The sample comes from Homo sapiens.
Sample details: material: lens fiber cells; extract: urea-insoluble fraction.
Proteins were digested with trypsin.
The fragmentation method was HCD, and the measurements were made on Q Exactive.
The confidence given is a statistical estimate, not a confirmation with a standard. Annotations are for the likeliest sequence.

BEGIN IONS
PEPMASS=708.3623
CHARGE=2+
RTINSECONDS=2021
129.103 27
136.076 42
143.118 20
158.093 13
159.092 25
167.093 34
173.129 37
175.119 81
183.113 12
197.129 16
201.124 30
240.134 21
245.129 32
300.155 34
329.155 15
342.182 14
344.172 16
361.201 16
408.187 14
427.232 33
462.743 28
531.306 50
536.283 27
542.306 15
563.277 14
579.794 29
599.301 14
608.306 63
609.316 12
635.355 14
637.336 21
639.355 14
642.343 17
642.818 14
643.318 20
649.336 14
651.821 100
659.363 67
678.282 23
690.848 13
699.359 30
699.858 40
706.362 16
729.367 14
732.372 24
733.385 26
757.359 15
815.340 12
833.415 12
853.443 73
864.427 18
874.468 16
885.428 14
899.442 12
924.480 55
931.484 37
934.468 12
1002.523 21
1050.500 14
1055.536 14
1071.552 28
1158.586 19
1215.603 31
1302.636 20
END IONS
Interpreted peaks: 175.119 y1 | 361.201 y2 | 531.306 y4 | 659.363 y5 | 853.443 y6 | 924.480 y7 | 462.743 y7++ | 1071.552 y8 | 536.283 y8++ | 1158.586 y9 | 579.794 y9++ | 1215.603 y10 | 608.306 y10++ | 1302.636 y11 | 651.821 y11++ | 201.124 b2 | 563.277 b6 | 757.359 b7 | 885.428 b8 | 1055.536 b10 | 158.093 y1-NH3 | 344.172 y2-NH3 | 642.343 y5-NH3 | 599.301 y10-H2O++ | 642.818 y11-H2O++ | 183.113 b2-H2O | 240.134 b3-H2O | 173.129 a2 | 729.367 a7 | 699.359 precursor-H2O++ | 699.858 precursor-NH3++ | 159.092 immonium W | 643.318 y11-H2O++ iso1
Top candidate: LSGSFAH[Carbamidomethyl]QGLWR
Reliability: fairly confident
Molecular formula: C64H94N20O17
Monoisotopic mass: 1414.7106 Da
Precursor mass error: -0.4 ppm
Cleavages seen: 10 of 11
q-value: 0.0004
Protein match: Lens fiber membrane intrinsic protein (LIM2, P55344)
Location: 33-44
Precursor neutral mass: 1414.710 Da